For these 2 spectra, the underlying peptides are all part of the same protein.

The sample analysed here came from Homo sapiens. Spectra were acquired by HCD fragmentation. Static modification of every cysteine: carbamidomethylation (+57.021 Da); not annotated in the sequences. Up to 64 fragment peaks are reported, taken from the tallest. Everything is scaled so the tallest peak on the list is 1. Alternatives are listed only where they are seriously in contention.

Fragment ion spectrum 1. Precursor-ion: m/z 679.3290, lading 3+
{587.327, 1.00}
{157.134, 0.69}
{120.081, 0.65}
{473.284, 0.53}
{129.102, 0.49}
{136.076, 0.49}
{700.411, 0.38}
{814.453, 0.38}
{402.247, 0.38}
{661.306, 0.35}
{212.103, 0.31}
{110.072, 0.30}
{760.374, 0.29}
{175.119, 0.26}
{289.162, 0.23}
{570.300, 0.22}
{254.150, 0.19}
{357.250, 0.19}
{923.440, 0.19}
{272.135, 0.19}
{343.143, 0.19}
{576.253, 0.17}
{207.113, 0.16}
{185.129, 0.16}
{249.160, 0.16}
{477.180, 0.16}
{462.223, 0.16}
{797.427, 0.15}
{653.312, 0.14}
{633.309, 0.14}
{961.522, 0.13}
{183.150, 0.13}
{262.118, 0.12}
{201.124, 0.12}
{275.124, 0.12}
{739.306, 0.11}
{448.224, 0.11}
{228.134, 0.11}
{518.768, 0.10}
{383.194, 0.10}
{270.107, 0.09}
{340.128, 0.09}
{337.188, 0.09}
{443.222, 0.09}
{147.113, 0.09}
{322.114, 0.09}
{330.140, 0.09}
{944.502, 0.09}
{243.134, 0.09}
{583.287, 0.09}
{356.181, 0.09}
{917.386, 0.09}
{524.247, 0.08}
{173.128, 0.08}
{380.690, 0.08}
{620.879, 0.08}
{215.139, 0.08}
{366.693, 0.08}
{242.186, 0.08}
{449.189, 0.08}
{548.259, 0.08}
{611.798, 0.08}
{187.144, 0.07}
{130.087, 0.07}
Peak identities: 175.119 [y1], 289.162 [y2], 402.247 [y3], 473.284 [y4], 587.327 [y5], 700.411 [y6], 814.453 [y7], 961.522 [y8], 201.124 [b2], 443.222 [b5], 917.386 [b9], 272.135 [y2-NH3], 570.300 [y5-NH3], 797.427 [y7-NH3], 944.502 [y8-NH3], 173.128 [a2], 330.140 [SGGQ internal], 120.081 [Imm-F]
Sequence: LSGGQSEEEASFNLNAINR [99%]

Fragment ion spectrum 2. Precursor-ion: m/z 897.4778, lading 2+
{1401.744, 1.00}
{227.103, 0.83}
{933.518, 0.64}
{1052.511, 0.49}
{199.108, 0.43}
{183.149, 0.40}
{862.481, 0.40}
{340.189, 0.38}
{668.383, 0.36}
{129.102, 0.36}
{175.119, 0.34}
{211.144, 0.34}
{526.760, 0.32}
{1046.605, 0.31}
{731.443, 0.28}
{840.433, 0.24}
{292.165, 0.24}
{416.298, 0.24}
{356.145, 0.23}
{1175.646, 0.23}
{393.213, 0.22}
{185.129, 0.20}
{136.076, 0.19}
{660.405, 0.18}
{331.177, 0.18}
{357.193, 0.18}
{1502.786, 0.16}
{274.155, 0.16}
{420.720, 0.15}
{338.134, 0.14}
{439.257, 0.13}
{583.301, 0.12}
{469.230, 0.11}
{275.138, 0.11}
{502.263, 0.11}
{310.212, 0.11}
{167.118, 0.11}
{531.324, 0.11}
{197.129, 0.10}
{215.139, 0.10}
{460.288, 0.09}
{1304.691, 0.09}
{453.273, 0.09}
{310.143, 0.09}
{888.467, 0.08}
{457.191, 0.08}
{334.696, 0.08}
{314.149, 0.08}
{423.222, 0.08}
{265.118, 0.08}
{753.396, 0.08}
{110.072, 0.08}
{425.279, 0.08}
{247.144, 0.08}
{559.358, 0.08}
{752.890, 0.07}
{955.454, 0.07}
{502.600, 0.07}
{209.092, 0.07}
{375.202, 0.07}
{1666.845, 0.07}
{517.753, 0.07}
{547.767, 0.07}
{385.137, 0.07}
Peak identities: 175.119 [y1], 460.288 [y4], 559.358 [y5], 660.405 [y6], 731.443 [y7], 862.481 [y8], 933.518 [y9], 1046.605 [y10], 1175.646 [y11], 1304.691 [y12], 1401.744 [y13], 1502.786 [y14], 292.165 [b2], 393.213 [b3], 274.155 [b2-H2O], 275.138 [b2-NH3], 375.202 [b3-H2O], 888.467 [p-H2O²⁺], 338.134 [PEE-H2O internal], 356.145 [PEE internal], 457.191 [TPEE internal], 469.230 [PEEI internal], 136.076 [Imm-Y]
Sequence: KYTPEEIAMATVTALR [99%]

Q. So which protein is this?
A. Fructose-bisphosphate aldolase C (ALDOC, P09972).

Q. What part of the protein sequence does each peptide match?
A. KYTPEEIAMATVTALR (243-258), LSGGQSEEEASFNLNAINR (271-289).

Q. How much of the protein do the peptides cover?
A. The protein has 364 residues and they cover 35 of them (10%).